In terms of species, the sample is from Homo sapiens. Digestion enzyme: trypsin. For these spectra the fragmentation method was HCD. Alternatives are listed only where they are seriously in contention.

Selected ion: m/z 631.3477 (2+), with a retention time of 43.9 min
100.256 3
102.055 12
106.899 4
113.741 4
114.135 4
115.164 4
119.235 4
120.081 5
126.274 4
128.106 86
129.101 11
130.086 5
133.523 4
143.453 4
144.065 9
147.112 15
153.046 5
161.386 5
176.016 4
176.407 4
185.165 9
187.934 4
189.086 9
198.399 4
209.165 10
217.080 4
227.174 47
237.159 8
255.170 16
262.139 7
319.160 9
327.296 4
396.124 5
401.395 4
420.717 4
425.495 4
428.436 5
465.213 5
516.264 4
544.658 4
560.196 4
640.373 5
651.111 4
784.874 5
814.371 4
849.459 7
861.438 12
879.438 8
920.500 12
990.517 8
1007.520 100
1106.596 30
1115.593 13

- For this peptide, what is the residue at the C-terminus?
  K = lysine.

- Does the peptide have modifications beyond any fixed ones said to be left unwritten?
  Yes. To report: acetylation on the N-terminus.

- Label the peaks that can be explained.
  y1 = 147.11, y2 = 262.14, y3 = 319.16, y7 = 849.46, y8 = 920.50, y9 = 1007.52, y10 = 1106.60, b2 = 255.17, b10 = 1115.59, y1-H2O = 129.10, y1-NH3 = 130.09, y9-NH3 = 990.52, b2-H2O = 237.16, a1 = 128.11, a2 = 227.17, immonium F = 120.08

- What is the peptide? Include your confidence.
  [+42.0106]-LVSANRLFGDK (0.99)